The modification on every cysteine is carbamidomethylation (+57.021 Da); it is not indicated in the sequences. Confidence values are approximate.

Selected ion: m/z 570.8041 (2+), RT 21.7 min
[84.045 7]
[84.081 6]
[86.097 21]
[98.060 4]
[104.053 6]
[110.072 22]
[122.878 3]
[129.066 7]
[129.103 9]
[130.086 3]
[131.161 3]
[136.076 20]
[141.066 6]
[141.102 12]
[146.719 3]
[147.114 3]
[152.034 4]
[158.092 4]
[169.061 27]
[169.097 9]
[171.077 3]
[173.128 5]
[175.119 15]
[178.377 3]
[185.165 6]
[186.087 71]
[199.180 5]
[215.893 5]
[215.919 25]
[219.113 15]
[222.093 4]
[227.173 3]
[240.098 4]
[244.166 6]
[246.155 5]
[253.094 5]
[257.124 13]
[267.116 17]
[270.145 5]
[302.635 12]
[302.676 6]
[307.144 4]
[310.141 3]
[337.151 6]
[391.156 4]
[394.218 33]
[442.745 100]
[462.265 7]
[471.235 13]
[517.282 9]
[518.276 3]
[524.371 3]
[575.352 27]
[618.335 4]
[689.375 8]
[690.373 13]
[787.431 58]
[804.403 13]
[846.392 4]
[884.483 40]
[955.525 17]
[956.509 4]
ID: GQAPPDLSTVR
Conf.: 99%
Calculated monoisotopic mass: 1139.5935 Da; Precursor mass error: +0.1 ppm; Backbone bonds with an ion: 7 of 10; Protein: Ankyrin (A0A068Y9K1); Location: 1228-1238; Organism: Echinococcus multilocularis; Observed mass: 1139.594 Da; Order not shown by the fragments: G1-Q2, S8-V10
Assignments: 84.045 is imm(Q-NH3), 86.097 is imm(L/I), 141.102 is int(AP-CO), 158.092 is a_2, 169.061 is b_2-NH3, 169.097 is int(AP), 175.119 is y_1, 186.087 is b_2, 240.098 is b_3-NH3, 257.124 is b_3, 310.141 is int(PPD), 337.151 is b_4-NH3, 394.218 is y_7++, 442.745 is y_8++, 462.265 is y_4, 575.352 is y_5, 690.373 is y_6, 787.431 is y_7, 884.483 is y_8, 955.525 is y_9

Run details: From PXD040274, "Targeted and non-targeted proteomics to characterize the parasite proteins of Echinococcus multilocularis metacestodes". Organism of origin: Echinococcus multilocularis. Experimental condition: material: metacestode vesicle tissue; method: nanoLC C18, Q Exactive, data-dependent label-free. Digestion protease: trypsin. Fragmentation type: HCD.